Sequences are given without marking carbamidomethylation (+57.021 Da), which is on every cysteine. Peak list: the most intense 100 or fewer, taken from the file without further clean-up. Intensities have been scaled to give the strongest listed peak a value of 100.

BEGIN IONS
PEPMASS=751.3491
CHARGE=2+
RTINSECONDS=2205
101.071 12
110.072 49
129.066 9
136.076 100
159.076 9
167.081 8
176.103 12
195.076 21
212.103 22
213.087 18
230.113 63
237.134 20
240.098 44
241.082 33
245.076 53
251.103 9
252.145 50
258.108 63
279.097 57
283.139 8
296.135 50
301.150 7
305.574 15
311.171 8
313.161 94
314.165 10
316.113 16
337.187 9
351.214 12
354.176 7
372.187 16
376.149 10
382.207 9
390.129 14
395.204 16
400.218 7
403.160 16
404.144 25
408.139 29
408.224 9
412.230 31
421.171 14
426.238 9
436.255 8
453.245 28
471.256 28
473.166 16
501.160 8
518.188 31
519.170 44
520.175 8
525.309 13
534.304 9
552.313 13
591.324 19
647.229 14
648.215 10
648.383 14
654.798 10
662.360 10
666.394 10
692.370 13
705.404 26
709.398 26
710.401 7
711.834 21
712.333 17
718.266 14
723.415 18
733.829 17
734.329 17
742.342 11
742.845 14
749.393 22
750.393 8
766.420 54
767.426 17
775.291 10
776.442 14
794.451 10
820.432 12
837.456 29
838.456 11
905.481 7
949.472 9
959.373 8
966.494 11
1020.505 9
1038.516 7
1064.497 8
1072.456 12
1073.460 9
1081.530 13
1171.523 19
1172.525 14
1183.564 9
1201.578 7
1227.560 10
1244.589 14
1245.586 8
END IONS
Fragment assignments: Imm-Y at 136.08; y2 at 313.16; a2 at 230.11; b2 at 258.11; int YD at 279.10; y7 at 766.42; int DE at 245.08; y2-NH3 at 296.14; Imm-H at 110.07; b4-NH3 at 519.17; b2-H2O at 240.10; b2-NH3 at 241.08; y3 at 412.23; b4-H2O at 518.19; y8 at 837.46; int EYD at 408.14; y6 at 709.40; b3-NH3 at 404.14; y7-NH3 at 749.39; int VH at 237.13; b11-H2O at 1171.52; y7 M+1 at 767.43; y3-NH3 at 395.20; int DEA at 316.11; b3-H2O at 403.16; b6-H2O at 718.27; b3 at 421.17; b5-H2O at 647.23; b11-H2O M+1 at 1172.53; y11 at 1244.59; precursor-H2O^2 M+1 at 742.85; int EYD-H2O at 390.13; y4 at 525.31; y6-NH3 at 692.37; y10 at 1081.53; y8-NH3 at 820.43; a1 at 101.07; y1 at 176.10; b10-H2O at 1072.46; y8 M+1 at 838.46; precursor-H2O^2 at 742.34; y9 at 966.49; b7-H2O at 775.29; y11-NH3 at 1227.56; b5-NH3 at 648.22; b12-H2O^2 at 654.80; y2 M+1 at 314.17; int AG at 129.07; y1-NH3 at 159.08; y9-NH3 at 949.47; int YD-CO at 251.10; int PSIVH at 534.30; b10-H2O M+1 at 1073.46; b9-H2O at 959.37; y10-NH3 at 1064.50; y7-NH3 M+1 at 750.39; b4-NH3 M+1 at 520.18; y11 M+1 at 1245.59; y6 M+1 at 710.40
Matches:
1. QEYDEAGPSIVHR(+0.98) (0.90)
Formula: C64H96N18O24
Precursor neutral mass: 1500.684 Da

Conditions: Sample species: Mus musculus. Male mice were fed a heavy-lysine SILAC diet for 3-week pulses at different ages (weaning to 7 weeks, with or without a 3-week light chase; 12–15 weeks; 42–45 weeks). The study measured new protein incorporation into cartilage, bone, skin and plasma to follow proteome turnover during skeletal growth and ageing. Recorded for this sample: treatment: pulsed SILAC heavy lysine diet. Digestion: trypsin. Fragmentation method: HCD.